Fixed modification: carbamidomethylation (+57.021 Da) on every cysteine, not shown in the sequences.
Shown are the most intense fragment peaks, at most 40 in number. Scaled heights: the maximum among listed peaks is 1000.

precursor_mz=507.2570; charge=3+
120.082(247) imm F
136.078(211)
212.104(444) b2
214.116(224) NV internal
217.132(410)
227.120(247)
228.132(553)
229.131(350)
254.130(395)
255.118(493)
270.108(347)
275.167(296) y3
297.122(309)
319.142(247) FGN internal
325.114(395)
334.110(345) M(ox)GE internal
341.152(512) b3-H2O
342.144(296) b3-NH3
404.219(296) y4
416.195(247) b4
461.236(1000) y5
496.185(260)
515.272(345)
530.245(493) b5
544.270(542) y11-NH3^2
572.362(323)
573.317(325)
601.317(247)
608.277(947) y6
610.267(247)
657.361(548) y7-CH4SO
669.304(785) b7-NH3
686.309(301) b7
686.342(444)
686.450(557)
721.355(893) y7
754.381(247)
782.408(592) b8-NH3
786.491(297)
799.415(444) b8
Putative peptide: NPFGNVGLLM(ox)GEAGK (confidence 99%)
Monoisotopic mass: 1518.7501 Da | Precursor mass error: -0.6 ppm | Matched intensity: 58% | Bond coverage: 9 of 14 | Protein match: Very long-chain specific acyl-CoA dehydrogenase, mitochondrial (Acadvl, P50544) | Species: Mus musculus | Order not shown by the fragments: N1-P2, F3-G4, V6-G7, A13-K15

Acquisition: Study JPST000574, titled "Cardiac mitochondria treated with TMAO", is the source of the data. Organism(s): Mus musculus. Recorded for this sample: run type: fraction series; material: cardiac mitochondria; extract: SDS-PAGE in-gel tryptic digest. The peptides result from digestion with trypsin. Analysis was carried out on TripleTOF 5600.